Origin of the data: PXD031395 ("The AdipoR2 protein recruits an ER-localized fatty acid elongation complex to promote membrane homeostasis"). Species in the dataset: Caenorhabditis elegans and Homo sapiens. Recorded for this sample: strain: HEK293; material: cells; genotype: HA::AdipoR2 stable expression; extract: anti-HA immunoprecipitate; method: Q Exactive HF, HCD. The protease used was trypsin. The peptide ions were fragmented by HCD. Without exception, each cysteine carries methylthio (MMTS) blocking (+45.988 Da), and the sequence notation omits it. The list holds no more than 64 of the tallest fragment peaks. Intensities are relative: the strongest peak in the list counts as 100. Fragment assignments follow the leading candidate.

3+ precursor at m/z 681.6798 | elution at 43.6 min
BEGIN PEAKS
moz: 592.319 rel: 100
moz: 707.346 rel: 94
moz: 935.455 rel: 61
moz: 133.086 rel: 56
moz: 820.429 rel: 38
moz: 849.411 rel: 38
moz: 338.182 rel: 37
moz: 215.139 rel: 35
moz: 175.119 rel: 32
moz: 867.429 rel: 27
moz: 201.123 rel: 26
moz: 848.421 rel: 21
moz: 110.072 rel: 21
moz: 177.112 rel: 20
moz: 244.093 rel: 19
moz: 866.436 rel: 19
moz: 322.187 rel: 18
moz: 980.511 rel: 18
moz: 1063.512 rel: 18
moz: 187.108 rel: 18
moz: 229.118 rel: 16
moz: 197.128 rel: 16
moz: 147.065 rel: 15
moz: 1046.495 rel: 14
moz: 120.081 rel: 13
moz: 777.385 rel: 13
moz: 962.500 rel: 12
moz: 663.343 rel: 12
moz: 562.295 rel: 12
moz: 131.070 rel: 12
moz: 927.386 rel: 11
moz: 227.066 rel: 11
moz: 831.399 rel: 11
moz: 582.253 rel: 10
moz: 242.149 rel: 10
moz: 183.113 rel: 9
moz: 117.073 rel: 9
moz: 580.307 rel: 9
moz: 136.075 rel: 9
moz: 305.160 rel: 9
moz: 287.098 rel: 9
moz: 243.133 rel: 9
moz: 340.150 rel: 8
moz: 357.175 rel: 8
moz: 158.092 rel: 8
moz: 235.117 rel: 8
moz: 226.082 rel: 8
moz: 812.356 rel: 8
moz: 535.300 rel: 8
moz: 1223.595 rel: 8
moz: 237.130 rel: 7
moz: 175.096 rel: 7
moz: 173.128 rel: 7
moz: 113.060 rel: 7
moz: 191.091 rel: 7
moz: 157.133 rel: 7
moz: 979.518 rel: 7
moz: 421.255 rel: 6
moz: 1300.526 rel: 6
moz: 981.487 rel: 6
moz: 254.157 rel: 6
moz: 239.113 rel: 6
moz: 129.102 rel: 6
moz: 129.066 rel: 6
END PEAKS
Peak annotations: {"110.07": "H immonium", "120.08": "F immonium", "158.09": "y(1)-NH3", "173.13": "internal LS-CO", "175.12": "y(1)", "183.11": "internal LS-H2O", "201.12": "internal LS", "215.14": "a(2)", "229.12": "internal DL", "239.11": "internal HT", "242.15": "internal LQ", "243.13": "b(2)", "244.09": "internal QD", "287.10": "internal DGN", "305.16": "y(2)-NH3", "322.19": "y(2)", "338.18": "internal SLH", "357.18": "internal LQD", "421.26": "y(3)", "535.30": "y(4)", "562.30": "b(5)-H2O", "580.31": "b(5)", "592.32": "y(5)", "663.34": "b(6)-H2O", "707.35": "y(6)", "777.39": "b(7)-H2O", "820.43": "y(7)", "848.42": "b(8)-H2O", "849.41": "b(8)-NH3", "866.44": "b(8)", "935.46": "y(8)", "962.50": "b(9)-NH3", "979.52": "b(9)", "1046.50": "y(9)-NH3", "1063.51": "y(9)"}
Top candidate: ELSLHTNALQDLDGNVFR as its M+1 isotope
Conf.: fairly confident, 85%
Elemental formula: C88H140N26O30
Monoisotopic mass: 2041.0229 Da
Intensity explained: 69%
Cleavages seen: 12 of 17
Protein match: Leucine-rich repeat-containing protein 15 (LRRC15, Q8TF66)
Species: Homo sapiens
Observed mass: 2042.018 Da (M+1 peak)
Stretches of unproven order: E1-L2, S3-H5, T6-A8